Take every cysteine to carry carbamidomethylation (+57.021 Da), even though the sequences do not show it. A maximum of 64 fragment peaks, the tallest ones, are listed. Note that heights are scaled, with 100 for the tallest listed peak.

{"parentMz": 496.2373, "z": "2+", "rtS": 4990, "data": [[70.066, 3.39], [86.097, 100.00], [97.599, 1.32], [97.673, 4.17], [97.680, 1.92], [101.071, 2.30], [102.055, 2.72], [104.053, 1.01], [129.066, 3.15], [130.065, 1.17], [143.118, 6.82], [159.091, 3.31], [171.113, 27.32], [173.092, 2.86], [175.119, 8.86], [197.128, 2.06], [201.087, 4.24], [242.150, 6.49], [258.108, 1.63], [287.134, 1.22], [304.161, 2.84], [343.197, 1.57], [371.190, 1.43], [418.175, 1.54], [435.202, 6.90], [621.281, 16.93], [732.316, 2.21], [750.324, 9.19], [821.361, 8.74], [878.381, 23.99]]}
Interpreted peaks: y(1)+ = 175.12 | y(2)+ = 304.16 | y(3)+ = 435.20 | y(4)+ = 621.28 | y(5)+ = 750.32 | y(6)+ = 821.36 | y(7)+ = 878.38 | b(2)+ = 171.11 | b(3)+ = 242.15 | b(4)+ = 371.19 | y(2)-NH3+ = 287.13 | y(3)-NH3+ = 418.18 | y(5)-H2O+ = 732.32 | a(2)+ = 143.12 | a(4)+ = 343.20 | GA-CO internal = 101.07 | GA internal = 129.07 | AE-CO internal = 173.09 | AE internal = 201.09 | GAE internal = 258.11 | immonium L/I = 86.10 | immonium E = 102.06 | immonium M = 104.05 | immonium W = 159.09
Assignment: LGAEWMER, probability 99%
Mods: none
Elemental formula: C43H66N12O13S
Theoretical neutral mass: 990.4593 Da
Error: +0.8 ppm
Intensity explained: 95%
Backbone bonds with an ion: 7 of 7
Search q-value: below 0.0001
Protein match: DNA photolyase, putative (LtaPh_0903600, A0A640K9A1)
Residues: 874-881
Species: Leishmania tarentolae
Residues the ladder does not order: none

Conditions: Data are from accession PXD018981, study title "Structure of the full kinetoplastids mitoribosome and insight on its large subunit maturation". The study covers Leishmania tarentolae and Trypanosoma cruzi cruzi. Cleaved with trypsin. The instrument in this experiment was Q Exactive; ions were fragmented by HCD.